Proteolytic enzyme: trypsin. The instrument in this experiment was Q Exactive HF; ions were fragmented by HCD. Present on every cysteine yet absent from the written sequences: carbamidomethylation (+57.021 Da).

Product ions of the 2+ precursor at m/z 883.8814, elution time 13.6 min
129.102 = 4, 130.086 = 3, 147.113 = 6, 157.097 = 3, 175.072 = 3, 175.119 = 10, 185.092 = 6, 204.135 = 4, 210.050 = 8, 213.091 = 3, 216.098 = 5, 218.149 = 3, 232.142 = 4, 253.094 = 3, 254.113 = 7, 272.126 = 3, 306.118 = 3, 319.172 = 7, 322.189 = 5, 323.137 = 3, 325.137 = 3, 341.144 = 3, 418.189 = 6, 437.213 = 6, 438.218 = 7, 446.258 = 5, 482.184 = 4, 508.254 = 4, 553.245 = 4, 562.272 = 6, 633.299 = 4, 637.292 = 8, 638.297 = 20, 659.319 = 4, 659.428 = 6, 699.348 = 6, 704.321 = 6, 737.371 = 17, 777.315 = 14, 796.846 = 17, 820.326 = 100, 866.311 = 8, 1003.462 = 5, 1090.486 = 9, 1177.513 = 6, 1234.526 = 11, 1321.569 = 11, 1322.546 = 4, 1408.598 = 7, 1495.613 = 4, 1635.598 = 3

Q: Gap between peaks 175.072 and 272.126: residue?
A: Gap of 97.054 observed, consistent with residue mass 97.053 for proline (P).

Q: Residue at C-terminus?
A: Arginine, i.e. R.

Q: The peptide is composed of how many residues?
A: A total of 19 residues.

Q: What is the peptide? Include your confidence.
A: {"SSPSSSGSSGQNAANESGR": "confident"}

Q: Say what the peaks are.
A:
175.119 y1
232.142 y2
319.172 y3
633.299 y6
704.321 y7
1003.462 y10
1090.486 y11
1177.513 y12
1234.526 y13
1321.569 y14
1408.598 y15
1495.613 y16
796.846 y17++
175.072 b2
272.126 b3
254.113 b3-H2O
341.144 b4-H2O

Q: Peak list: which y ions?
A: y1, y2, y3, y6, y7, y10, y11, y12, y13, y14, y15, y16 and y17.

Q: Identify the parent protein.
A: Leucine-rich repeat-containing protein egg-6 (egg-6, P90920, Caenorhabditis elegans), residues 893 to 911.